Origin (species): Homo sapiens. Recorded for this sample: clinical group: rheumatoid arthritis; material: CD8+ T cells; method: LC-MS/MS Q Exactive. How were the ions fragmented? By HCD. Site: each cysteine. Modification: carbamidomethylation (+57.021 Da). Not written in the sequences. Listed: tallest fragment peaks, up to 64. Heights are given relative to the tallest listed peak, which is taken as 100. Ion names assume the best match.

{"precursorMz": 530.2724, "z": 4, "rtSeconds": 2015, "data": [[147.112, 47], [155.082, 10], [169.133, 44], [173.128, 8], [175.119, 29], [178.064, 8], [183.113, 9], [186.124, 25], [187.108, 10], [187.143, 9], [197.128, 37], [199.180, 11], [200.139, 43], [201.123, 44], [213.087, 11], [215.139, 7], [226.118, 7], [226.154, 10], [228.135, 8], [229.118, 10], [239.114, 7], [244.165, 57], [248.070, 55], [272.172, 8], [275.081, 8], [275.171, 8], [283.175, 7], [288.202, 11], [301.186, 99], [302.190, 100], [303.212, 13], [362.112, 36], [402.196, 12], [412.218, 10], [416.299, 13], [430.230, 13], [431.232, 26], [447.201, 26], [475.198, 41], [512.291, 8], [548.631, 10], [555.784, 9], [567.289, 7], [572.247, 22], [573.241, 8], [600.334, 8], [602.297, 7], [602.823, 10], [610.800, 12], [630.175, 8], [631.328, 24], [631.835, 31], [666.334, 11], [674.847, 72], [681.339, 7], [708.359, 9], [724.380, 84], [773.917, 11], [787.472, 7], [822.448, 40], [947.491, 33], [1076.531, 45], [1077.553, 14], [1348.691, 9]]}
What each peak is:
| m/z | ion |
|---|---|
| 147.112 | y1+ |
| 169.133 | int PV-CO |
| 186.124 | int GK |
| 187.108 | int VS |
| 197.128 | int PV |
| 200.139 | y3-NH3++ |
| 228.135 | int NI |
| 248.070 | b2+ |
| 275.081 | int CN |
| 303.212 | y2+ |
| 362.112 | b3+ |
| 402.196 | int SGKE |
| 416.299 | y3+ |
| 447.201 | a4+ |
| 475.198 | b4+ |
| 548.631 | y14+++ |
| 572.247 | b5+ |
| 602.823 | y9++ |
| 631.328 | y10++ |
| 666.334 | y11-NH3++ |
| 674.847 | y11++ |
| 724.380 | y12++ |
| 773.917 | y13++ |
| 787.472 | y6+ |
| 822.448 | y14++ |
| 947.491 | y7+ |
| 1076.531 | y8+ |
| 1348.691 | y11+ |
Best hit: SCNIPVVSGKECEEIIRK [0.99]
PTMs: only the fixed ones
Chemical formula: C88H152N26O30S2
Precursor mass error: -0.2 ppm
Matched intensity: 55%
Protein's organism: Homo sapiens
Stretches of unproven order: S1-C2, E13-I15